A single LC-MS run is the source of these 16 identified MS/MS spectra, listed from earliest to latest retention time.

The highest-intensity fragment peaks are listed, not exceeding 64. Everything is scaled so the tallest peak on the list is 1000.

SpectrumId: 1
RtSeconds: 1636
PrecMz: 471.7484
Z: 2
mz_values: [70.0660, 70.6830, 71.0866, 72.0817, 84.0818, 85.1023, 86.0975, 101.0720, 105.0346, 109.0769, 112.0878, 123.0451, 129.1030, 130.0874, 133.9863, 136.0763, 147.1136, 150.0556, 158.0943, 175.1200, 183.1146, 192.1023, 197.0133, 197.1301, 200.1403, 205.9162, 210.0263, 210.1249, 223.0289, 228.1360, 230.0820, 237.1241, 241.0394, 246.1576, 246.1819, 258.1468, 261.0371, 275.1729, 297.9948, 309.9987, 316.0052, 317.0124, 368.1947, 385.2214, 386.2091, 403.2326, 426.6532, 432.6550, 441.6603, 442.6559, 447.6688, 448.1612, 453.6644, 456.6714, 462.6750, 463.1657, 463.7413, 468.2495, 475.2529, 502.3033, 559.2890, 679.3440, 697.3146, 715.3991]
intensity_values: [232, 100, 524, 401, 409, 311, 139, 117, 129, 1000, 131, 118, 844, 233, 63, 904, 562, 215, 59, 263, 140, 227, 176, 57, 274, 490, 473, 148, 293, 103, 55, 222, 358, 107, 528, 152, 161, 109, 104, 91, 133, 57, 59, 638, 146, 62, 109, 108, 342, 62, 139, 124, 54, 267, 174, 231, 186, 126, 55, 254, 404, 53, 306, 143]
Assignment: [-17.0265]-QIKDNDVK
How sure: strong
Alternatives: n/a
Peak annotations: 147.11 (y1); 246.18 (y2); 475.25 (y4); 468.25 (b4); 697.31 (b6); 129.10 (y1-H2O); 130.09 (y1-NH3); 197.13 (a2); 72.08 (Imm-V); 84.08 (Imm-K-NH3); 86.10 (Imm-L/I); 101.07 (Imm-Q)

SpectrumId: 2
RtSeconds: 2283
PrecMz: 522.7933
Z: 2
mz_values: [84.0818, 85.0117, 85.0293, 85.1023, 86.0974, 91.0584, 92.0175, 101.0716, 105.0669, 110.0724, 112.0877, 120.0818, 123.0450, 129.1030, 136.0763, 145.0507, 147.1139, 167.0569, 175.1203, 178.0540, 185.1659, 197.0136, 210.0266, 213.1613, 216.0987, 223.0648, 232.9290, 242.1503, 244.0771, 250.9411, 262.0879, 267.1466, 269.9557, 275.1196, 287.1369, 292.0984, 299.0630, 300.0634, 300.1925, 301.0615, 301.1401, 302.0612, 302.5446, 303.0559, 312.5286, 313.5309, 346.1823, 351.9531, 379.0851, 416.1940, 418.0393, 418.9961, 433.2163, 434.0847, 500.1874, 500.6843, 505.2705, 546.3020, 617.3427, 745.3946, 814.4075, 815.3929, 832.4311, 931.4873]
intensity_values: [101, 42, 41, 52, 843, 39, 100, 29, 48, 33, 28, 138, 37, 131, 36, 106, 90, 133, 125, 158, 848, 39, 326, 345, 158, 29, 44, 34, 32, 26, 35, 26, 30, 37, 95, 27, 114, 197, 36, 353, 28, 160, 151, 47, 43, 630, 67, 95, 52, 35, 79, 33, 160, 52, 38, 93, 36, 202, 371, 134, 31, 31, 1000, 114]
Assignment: IVSQALSGNR
How sure: very strong
Alternatives: n/a
Peak annotations: 175.12 (y1); 346.18 (y3); 433.22 (y4); 546.30 (y5); 617.34 (y6); 745.39 (y7); 832.43 (y8); 931.49 (y9); 213.16 (b2); 300.19 (b3); 416.19 (y4-NH3); 814.41 (y8-H2O); 815.39 (y8-NH3); 185.17 (a2); 216.10 (internal-SQ); 287.14 (internal-SQA); 86.10 (Imm-L/I); 101.07 (Imm-Q); 112.09 (Imm-R-NH3)

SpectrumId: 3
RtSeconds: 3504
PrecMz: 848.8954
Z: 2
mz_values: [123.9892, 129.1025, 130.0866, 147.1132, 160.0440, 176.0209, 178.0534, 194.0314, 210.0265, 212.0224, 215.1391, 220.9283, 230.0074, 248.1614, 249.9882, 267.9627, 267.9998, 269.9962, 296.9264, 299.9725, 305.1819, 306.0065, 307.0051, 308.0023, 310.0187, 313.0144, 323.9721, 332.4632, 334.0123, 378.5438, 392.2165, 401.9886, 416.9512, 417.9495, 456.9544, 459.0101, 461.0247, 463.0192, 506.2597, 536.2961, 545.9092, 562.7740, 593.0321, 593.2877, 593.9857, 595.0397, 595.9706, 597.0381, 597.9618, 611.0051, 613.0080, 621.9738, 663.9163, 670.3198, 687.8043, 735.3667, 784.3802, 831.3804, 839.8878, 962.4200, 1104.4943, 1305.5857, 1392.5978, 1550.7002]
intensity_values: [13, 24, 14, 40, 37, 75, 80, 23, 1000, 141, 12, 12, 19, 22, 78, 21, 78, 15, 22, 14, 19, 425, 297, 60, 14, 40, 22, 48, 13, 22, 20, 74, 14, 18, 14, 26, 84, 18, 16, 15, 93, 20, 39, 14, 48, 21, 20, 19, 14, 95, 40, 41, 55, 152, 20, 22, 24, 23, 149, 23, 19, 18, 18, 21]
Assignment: ELDGFREDAASNSGTK
How sure: very strong
Alternatives: n/a
Peak annotations: 147.11 (y1); 248.16 (y2); 305.18 (y3); 392.22 (y4); 506.26 (y5); 593.29 (y6); 735.37 (y8); 670.32 (y13(2+)); 784.38 (y15(2+)); 962.42 (b8); 1104.49 (b10); 1305.59 (b12); 1392.60 (b13); 1550.70 (b15); 129.10 (y1-H2O); 130.09 (y1-NH3); 687.80 (b13-H2O(2+)); 215.14 (a2); 839.89 (prec-H2O(2+))

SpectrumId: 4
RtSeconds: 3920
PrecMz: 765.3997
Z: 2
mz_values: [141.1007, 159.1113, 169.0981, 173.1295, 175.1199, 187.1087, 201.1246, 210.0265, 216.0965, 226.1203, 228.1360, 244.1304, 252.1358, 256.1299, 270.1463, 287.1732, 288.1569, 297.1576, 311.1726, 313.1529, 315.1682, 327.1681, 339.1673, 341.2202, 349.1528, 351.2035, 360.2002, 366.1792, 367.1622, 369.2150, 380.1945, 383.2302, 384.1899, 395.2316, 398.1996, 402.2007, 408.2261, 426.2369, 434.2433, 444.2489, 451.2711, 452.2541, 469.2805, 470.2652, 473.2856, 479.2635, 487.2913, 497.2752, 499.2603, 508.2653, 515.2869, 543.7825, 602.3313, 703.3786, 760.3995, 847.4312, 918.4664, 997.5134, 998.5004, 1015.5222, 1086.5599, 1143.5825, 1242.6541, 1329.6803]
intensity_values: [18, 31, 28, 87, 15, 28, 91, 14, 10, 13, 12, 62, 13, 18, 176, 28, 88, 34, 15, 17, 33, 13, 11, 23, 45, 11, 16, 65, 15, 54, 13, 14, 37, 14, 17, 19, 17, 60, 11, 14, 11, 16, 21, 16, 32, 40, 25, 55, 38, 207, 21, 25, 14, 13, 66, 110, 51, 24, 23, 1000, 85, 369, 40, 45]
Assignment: SLSVGAPASGTELNAR
How sure: very strong
Alternatives: n/a
Peak annotations: 175.12 (y1); 360.20 (y3); 473.29 (y4); 602.33 (y5); 703.38 (y6); 760.40 (y7); 847.43 (y8); 918.47 (y9); 1015.52 (y10); 508.27 (y10(2+)); 1086.56 (y11); 543.78 (y11(2+)); 1143.58 (y12); 1242.65 (y13); 1329.68 (y14); 201.12 (b2); 288.16 (b3); 444.25 (b5); 515.29 (b6); 997.51 (y10-H2O); 998.50 (y10-NH3); 499.26 (y10-H2O(2+)); 270.15 (b3-H2O); 369.22 (b4-H2O); 426.24 (b5-H2O); 497.28 (b6-H2O); 173.13 (a2); 487.29 (a6); 169.10 (internal-AP); 187.11 (internal-SV); 226.12 (internal-GAP); 228.14 (internal-LN); 244.13 (internal-SVG); 256.13 (internal-PAS); 297.16 (internal-GAPA); 313.15 (internal-PASG); 315.17 (internal-SVGA); 327.17 (internal-APAS)

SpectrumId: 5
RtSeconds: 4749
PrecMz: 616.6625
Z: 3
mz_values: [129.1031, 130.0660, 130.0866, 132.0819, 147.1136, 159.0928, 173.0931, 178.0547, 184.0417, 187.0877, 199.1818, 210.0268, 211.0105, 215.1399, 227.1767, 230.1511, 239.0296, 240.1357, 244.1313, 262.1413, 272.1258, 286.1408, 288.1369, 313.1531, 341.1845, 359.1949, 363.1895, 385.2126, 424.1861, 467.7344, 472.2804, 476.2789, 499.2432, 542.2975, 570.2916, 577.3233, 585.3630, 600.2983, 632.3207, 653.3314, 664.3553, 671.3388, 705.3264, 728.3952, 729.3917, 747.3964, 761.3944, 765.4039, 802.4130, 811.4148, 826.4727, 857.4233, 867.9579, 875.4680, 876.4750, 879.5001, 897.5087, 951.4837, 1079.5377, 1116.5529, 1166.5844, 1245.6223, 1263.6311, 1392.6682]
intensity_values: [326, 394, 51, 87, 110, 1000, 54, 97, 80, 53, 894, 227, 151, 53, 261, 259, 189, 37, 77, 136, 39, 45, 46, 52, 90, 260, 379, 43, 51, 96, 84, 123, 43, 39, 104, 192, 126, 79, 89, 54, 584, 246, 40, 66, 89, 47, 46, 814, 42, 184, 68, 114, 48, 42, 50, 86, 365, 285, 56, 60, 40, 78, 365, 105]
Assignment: IITKEPSGAWTSTITDK
How sure: very strong
Alternatives: n/a
Peak annotations: 147.11 (y1); 262.14 (y2); 363.19 (y3); 476.28 (y4); 577.32 (y5); 664.36 (y6); 765.40 (y7); 951.48 (y8); 1079.54 (y10); 1166.58 (y11); 1263.63 (y12); 632.32 (y12(2+)); 1392.67 (y13); 811.41 (y15(2+)); 867.96 (y16(2+)); 227.18 (b2); 585.36 (b5); 826.47 (b8); 897.51 (b9); 542.30 (b10(2+)); 129.10 (y1-H2O); 130.09 (y1-NH3); 244.13 (y2-H2O); 173.09 (y3-H2O(2+)); 747.40 (y7-H2O); 467.73 (y8-NH3(2+)); 1245.62 (y12-H2O); 802.41 (y15-H2O(2+)); 879.50 (b9-H2O); 199.18 (a2); 215.14 (internal-IT); 230.15 (internal-TK); 288.14 (internal-WT); 313.15 (internal-PSGA); 341.18 (internal-TKE-H2O); 359.19 (internal-TKE); 472.28 (internal-ITKE); 159.09 (Imm-W)

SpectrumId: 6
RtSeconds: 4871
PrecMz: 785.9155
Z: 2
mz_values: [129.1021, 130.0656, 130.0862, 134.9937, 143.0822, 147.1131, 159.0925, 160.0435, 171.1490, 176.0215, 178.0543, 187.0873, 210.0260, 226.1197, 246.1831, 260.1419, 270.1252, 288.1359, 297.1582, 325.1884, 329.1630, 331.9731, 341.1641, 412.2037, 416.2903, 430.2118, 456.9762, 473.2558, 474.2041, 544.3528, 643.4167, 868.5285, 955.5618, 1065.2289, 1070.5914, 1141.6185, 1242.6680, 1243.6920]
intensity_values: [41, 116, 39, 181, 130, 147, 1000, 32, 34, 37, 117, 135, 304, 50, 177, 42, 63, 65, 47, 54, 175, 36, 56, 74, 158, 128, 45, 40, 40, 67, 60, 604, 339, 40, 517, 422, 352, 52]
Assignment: AAWTADSPQVQGIVK
How sure: very strong
Alternatives: n/a
Peak annotations: 147.11 (y1); 246.18 (y2); 416.29 (y4); 544.35 (y5); 643.42 (y6); 868.53 (y8); 955.56 (y9); 1070.59 (y10); 1141.62 (y11); 1242.67 (y12); 143.08 (b2); 329.16 (b3); 430.21 (b4); 129.10 (y1-H2O); 130.09 (y1-NH3); 412.20 (b4-H2O); 226.12 (internal-PQ); 260.14 (internal-WT-CO); 270.13 (internal-WT-H2O); 288.14 (internal-WT); 325.19 (internal-PQV); 474.20 (internal-WTAD); 159.09 (Imm-W)

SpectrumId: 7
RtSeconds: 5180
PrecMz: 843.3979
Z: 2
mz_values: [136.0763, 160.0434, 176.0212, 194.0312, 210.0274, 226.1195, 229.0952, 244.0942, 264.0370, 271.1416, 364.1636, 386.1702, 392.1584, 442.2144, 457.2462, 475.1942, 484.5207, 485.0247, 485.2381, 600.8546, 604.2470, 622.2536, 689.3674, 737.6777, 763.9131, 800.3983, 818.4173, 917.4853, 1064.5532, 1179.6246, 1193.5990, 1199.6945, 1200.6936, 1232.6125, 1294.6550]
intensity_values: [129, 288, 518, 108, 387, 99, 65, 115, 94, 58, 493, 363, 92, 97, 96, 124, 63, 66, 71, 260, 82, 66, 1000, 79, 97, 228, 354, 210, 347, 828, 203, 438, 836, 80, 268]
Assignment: GGGGYTEFVEPGGMVTK
How sure: strong
Alternatives: n/a
Peak annotations: 689.37 (y7); 818.42 (y8); 917.49 (y9); 1064.55 (y10); 1193.60 (y11); 1294.66 (y12); 229.10 (b4); 392.16 (b5); 622.25 (b7); 800.40 (y8-H2O); 475.19 (b6-H2O); 604.25 (b7-H2O); 364.16 (a5); 442.21 (internal-PGGMV); 136.08 (Imm-Y)

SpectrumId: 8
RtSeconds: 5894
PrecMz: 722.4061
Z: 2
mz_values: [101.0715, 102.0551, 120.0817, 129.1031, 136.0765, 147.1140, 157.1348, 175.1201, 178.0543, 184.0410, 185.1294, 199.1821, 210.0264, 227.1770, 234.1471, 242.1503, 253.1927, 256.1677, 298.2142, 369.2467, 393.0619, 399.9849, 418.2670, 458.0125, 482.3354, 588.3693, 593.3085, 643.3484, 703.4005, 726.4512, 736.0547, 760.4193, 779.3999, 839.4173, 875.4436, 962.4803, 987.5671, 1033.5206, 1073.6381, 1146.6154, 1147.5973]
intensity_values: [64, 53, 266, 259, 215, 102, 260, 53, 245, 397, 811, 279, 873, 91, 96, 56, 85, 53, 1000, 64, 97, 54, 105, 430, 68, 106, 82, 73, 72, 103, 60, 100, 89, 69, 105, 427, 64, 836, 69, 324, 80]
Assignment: ALLIASDGDGLALSK
How sure: very strong
Alternatives: n/a
Peak annotations: 147.11 (y1); 234.15 (y2); 418.27 (y4); 588.37 (y6); 703.40 (y7); 760.42 (y8); 875.44 (y9); 962.48 (y10); 1033.52 (y11); 1146.62 (y12); 185.13 (b2); 298.21 (b3); 482.34 (b5); 129.10 (y1-H2O); 157.13 (a2); 199.18 (internal-LL-CO); 227.18 (internal-LL); 242.15 (internal-GLA)

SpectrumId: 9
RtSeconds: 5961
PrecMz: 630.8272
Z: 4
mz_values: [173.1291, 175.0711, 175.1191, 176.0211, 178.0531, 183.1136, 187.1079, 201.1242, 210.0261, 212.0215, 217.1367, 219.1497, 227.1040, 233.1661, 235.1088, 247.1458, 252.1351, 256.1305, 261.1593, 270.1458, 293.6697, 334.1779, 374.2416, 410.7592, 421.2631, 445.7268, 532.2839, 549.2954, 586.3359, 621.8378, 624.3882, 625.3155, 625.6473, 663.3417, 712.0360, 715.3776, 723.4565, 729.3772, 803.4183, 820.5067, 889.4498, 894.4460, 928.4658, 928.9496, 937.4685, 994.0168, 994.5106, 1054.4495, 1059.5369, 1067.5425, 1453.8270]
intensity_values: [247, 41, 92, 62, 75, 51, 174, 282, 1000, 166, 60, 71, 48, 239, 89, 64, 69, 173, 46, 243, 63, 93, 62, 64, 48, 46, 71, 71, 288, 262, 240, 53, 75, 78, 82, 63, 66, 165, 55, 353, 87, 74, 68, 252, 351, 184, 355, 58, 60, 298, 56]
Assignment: LSSVFLSNTNHEENQPVHLQVK
How sure: strong
Alternatives: n/a
Peak annotations: 374.24 (y3); 624.39 (y5); 723.46 (y6); 820.51 (y7); 410.76 (y7(2+)); 729.38 (y12(2+)); 937.47 (y16(2+)); 625.32 (y16(3+)); 994.02 (y17(2+)); 1067.54 (y18(2+)); 712.04 (y18(3+)); 201.12 (b2); 928.47 (y16-H2O(2+)); 928.95 (y16-NH3(2+)); 183.11 (b2-H2O); 270.15 (b3-H2O); 173.13 (a2); 175.07 (internal-SS); 187.11 (internal-SV); 219.15 (internal-VF-CO); 233.17 (internal-FL-CO); 247.15 (internal-VF); 261.16 (internal-FL); 334.18 (internal-SVF); 625.65 (y16(3+) isotope); 994.51 (y17(2+) isotope)

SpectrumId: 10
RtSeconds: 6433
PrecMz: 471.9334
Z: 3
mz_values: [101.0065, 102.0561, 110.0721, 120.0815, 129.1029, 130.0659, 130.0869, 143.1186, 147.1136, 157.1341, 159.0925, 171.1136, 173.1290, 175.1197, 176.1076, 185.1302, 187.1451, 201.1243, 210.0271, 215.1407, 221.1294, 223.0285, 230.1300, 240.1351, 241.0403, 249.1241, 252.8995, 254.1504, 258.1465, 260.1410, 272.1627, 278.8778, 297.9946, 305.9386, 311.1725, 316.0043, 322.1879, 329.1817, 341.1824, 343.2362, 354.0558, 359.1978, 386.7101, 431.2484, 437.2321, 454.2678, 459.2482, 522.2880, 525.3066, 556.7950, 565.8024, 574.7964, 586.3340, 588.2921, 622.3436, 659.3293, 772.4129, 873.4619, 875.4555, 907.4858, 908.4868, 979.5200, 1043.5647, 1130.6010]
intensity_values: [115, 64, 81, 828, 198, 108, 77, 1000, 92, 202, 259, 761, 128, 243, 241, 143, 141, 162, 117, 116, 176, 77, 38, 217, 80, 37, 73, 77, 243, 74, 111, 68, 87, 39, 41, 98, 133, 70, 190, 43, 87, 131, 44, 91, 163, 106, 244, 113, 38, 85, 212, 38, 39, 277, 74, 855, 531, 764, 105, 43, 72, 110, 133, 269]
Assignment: VALSGLTIAEHFR
How sure: very strong
Alternatives: n/a
Peak annotations: 175.12 (y1); 322.19 (y2); 459.25 (y3); 230.13 (y3(2+)); 588.29 (y4); 659.33 (y5); 772.41 (y6); 386.71 (y6(2+)); 873.46 (y7); 437.23 (y7(2+)); 1043.56 (y9); 522.29 (y9(2+)); 1130.60 (y10); 565.80 (y10(2+)); 622.34 (y11(2+)); 171.11 (b2); 556.80 (y10-H2O(2+)); 143.12 (a2); 157.13 (internal-AL-CO); 173.13 (internal-LS-CO); 185.13 (internal-AL); 187.15 (internal-LT-CO); 201.12 (internal-LS); 215.14 (internal-LT); 240.14 (internal-LSG-H2O); 254.15 (internal-ALS-H2O); 258.15 (internal-LSG); 272.16 (internal-ALS); 329.18 (internal-ALSG); 102.06 (Imm-E); 110.07 (Imm-H); 120.08 (Imm-F)

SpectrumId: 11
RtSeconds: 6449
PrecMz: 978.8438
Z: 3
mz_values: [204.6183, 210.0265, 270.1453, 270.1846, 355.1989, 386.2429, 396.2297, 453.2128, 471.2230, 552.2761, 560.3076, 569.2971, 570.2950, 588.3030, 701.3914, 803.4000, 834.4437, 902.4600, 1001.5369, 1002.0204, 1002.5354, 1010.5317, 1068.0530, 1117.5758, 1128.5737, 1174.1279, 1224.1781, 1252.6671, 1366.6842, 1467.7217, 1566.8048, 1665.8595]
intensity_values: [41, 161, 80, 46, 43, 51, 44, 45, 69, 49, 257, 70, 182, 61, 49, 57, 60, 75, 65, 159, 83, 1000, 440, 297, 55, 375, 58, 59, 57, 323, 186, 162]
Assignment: SSLGSGVLVDPSGIVVTNNHVVQDADQVK
How sure: strong
Alternatives: n/a
Peak annotations: 560.31 (y5); 803.40 (y7); 902.46 (y8); 1001.54 (y9); 1366.68 (y12); 1467.72 (y13); 1566.80 (y14); 1665.86 (y15); 1010.53 (y19(2+)); 1068.05 (y20(2+)); 1117.58 (y21(2+)); 1174.13 (y22(2+)); 588.30 (b7); 701.39 (b8); 1002.02 (y19-NH3(2+)); 270.15 (b3-H2O); 471.22 (b6-H2O); 570.30 (b7-H2O); 270.18 (internal-GVL); 355.20 (internal-PSGI)

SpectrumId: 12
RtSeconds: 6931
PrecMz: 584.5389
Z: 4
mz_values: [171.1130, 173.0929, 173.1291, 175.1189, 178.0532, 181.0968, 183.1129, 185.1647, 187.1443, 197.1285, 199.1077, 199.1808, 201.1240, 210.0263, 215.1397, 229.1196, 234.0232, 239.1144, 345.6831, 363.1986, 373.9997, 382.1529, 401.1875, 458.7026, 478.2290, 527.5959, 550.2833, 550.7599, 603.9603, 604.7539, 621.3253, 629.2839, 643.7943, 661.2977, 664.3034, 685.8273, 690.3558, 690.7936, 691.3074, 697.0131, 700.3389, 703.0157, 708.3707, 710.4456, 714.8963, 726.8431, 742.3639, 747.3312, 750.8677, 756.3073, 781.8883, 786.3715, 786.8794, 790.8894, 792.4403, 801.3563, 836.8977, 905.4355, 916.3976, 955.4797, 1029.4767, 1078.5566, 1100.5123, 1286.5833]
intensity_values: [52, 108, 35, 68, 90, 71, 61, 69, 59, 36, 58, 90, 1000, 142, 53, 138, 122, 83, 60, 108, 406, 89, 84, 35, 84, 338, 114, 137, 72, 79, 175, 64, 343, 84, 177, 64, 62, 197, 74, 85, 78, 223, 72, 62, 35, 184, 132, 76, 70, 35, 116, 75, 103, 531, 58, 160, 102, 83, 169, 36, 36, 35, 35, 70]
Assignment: DLPTVHTATIGEAIDHWDTSR
How sure: very strong
Alternatives: n/a
Peak annotations: 175.12 (y1); 363.20 (y3); 478.23 (y4); 664.30 (y5); 801.36 (y6); 401.19 (y6(2+)); 916.40 (y7); 458.70 (y7(2+)); 1029.48 (y8); 1100.51 (y9); 550.76 (y9(2+)); 1286.58 (y11); 643.79 (y11(2+)); 700.34 (y12(2+)); 750.87 (y13(2+)); 786.37 (y14(2+)); 836.90 (y15(2+)); 905.44 (y16(2+)); 603.96 (y16(3+)); 703.02 (y19(3+)); 229.12 (b2); 201.12 (a2); 171.11 (internal-IG); 173.09 (internal-TA); 181.10 (internal-PT-H2O); 187.14 (internal-TI-CO); 197.13 (internal-TI-H2O); 199.11 (internal-PT); 215.14 (internal-TI); 239.11 (internal-HT); 786.88 (y14(2+) isotope)

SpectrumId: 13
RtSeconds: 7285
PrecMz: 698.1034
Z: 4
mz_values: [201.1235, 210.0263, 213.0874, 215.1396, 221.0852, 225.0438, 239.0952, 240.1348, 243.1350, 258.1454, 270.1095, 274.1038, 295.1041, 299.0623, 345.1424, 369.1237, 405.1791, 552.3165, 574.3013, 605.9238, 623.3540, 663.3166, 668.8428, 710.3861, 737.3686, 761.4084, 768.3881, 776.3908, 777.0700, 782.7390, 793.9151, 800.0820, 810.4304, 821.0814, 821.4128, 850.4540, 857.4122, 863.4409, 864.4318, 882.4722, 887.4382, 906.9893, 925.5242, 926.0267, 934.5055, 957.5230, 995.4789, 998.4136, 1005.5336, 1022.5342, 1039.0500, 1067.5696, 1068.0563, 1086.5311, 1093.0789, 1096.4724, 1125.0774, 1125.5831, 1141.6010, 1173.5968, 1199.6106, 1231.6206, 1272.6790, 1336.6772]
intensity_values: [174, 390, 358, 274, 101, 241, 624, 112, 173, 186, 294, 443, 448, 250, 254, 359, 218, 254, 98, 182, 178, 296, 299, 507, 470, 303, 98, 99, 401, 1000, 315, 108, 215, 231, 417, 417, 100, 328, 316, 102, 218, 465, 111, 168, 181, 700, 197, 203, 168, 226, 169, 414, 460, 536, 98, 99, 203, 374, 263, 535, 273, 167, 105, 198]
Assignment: VASADPDGYTLLLHHIGM[+15.9949]ATSATLYR
How sure: very strong
Alternatives: n/a
Peak annotations: 552.32 (y4); 623.35 (y5); 710.39 (y6); 882.47 (y8); 1086.53 (y10); 1199.61 (y11); 1336.68 (y12); 668.84 (y12(2+)); 737.37 (y13(2+)); 793.92 (y14(2+)); 850.45 (y15(2+)); 906.99 (y16(2+)); 957.52 (y17(2+)); 1039.05 (y18(2+)); 1067.57 (y19(2+)); 1125.08 (y20(2+)); 1173.60 (y21(2+)); 782.74 (y21(3+)); 821.08 (y22(3+)); 258.15 (b3); 1022.53 (y10-CH4SO); 1272.68 (y12-CH4SO); 925.52 (y17-CH4SO(2+)); 1093.08 (y20-CH4SO(2+)); 1141.60 (y21-CH4SO(2+)); 240.13 (b3-H2O); 213.09 (internal-DP); 215.14 (internal-TL); 270.11 (internal-PDG); 274.10 (internal-SAD); 345.14 (internal-ASAD); 821.41 (y22(3+) isotope); 926.03 (y17-CH4SO(2+) isotope); 1125.58 (y20(2+) isotope)

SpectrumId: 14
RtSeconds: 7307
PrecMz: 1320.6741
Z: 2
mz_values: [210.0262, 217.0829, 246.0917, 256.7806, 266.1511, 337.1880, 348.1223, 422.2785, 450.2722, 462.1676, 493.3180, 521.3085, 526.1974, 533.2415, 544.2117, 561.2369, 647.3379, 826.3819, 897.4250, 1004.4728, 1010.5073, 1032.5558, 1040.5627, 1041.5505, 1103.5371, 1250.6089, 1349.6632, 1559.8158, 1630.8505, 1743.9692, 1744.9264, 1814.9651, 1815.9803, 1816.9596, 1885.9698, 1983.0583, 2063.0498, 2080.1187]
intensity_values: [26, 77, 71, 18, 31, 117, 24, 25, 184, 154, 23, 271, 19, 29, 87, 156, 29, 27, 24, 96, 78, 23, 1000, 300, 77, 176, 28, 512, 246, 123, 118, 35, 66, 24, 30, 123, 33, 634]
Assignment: SEMNVPPAAIAPLVFVGANDETLER
How sure: very strong
Alternatives: n/a
Peak annotations: 647.34 (y5); 1004.47 (y9); 1103.54 (y10); 1250.61 (y11); 1349.66 (y12); 1559.82 (y14); 1630.85 (y15); 1814.97 (y17); 1983.06 (y19); 2080.12 (y20); 1040.56 (y20(2+)); 217.08 (b2); 348.12 (b3); 462.17 (b4); 561.24 (b5); 826.38 (b8); 897.43 (b9); 1010.51 (b10); 544.21 (b5-NH3); 533.24 (a5); 246.09 (internal-MN); 266.15 (internal-PPA); 337.19 (internal-PPAA); 450.27 (internal-PPAAI); 521.31 (internal-PPAAIA); 1815.98 (y17 isotope)

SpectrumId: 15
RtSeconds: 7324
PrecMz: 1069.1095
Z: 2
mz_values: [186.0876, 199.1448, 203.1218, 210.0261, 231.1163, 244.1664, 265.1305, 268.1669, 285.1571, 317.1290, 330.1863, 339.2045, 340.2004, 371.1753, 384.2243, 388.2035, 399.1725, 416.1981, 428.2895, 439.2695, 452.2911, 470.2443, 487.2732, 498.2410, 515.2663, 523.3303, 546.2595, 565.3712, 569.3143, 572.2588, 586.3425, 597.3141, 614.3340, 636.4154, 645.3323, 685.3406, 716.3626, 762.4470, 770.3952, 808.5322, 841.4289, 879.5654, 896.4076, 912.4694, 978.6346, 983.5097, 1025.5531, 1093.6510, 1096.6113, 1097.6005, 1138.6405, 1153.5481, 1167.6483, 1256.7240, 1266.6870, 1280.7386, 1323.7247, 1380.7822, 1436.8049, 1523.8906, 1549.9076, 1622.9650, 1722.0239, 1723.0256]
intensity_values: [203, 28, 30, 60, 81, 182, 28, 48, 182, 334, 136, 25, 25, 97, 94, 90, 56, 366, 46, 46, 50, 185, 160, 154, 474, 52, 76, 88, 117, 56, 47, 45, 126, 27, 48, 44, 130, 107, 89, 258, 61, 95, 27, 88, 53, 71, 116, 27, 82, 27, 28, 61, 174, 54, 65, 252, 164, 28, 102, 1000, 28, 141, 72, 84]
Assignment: GQMVVVPGLYDVAPLGIAIPK
How sure: very strong
Alternatives: n/a
Peak annotations: 244.17 (y2); 428.29 (y4); 808.53 (y8); 879.57 (y9); 978.63 (y10); 1256.72 (y12); 1523.89 (y15); 762.45 (y15(2+)); 1622.97 (y16); 1722.02 (y17); 186.09 (b2); 317.13 (b3); 416.20 (b4); 515.27 (b5); 614.33 (b6); 399.17 (b4-NH3); 498.24 (b5-NH3); 597.31 (b6-NH3); 388.20 (a4); 487.27 (a5); 586.34 (a6); 199.14 (internal-VV); 203.12 (internal-MV-CO); 231.12 (internal-MV); 268.17 (internal-PGL); 330.19 (internal-MVV); 339.20 (internal-APLG); 452.29 (internal-PLGIA); 546.26 (internal-PGLYD); 565.37 (internal-PLGIAI); 1723.03 (y17 isotope)

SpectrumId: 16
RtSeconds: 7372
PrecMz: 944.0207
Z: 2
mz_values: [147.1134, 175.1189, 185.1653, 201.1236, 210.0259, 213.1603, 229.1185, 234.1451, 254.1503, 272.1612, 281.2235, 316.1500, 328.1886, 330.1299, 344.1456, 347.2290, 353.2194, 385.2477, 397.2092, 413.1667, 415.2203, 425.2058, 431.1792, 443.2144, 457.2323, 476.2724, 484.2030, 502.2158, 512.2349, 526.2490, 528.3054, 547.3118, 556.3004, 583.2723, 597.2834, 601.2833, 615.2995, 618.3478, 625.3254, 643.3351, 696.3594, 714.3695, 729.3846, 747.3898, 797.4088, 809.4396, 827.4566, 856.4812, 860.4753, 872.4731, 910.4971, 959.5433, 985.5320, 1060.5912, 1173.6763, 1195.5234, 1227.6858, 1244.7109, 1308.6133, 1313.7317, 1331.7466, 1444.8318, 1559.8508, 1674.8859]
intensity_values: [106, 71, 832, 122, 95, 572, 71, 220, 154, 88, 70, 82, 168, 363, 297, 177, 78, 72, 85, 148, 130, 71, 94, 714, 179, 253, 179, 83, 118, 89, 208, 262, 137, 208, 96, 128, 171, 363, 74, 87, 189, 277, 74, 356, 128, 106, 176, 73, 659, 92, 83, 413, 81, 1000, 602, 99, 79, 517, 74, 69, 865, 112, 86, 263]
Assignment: IVDDLSALTVLEAAELSK
How sure: very strong
Alternatives: n/a
Peak annotations: 147.11 (y1); 234.15 (y2); 347.23 (y3); 476.27 (y4); 547.31 (y5); 618.35 (y6); 747.39 (y7); 860.48 (y8); 959.54 (y9); 1060.59 (y10); 1173.68 (y11); 1244.71 (y12); 1331.75 (y13); 1444.83 (y14); 1559.85 (y15); 1674.89 (y16); 213.16 (b2); 328.19 (b3); 443.21 (b4); 556.30 (b5); 643.34 (b6); 714.37 (b7); 827.46 (b8); 729.38 (y7-H2O); 1227.69 (y12-NH3); 1313.73 (y13-H2O); 425.21 (b4-H2O); 625.33 (b6-H2O); 696.36 (b7-H2O); 809.44 (b8-H2O); 910.50 (b9-H2O); 185.17 (a2); 415.22 (a4); 528.31 (a5); 201.12 (internal-LS); 229.12 (internal-DL); 254.15 (internal-LSA-H2O); 272.16 (internal-LSA); 316.15 (internal-DLS); 330.13 (internal-VDD); 344.15 (internal-DDL); 385.25 (internal-LSAL); 431.18 (internal-DDLS)

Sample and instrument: Digestion: trypsin. Acquisition was done on Q Exactive.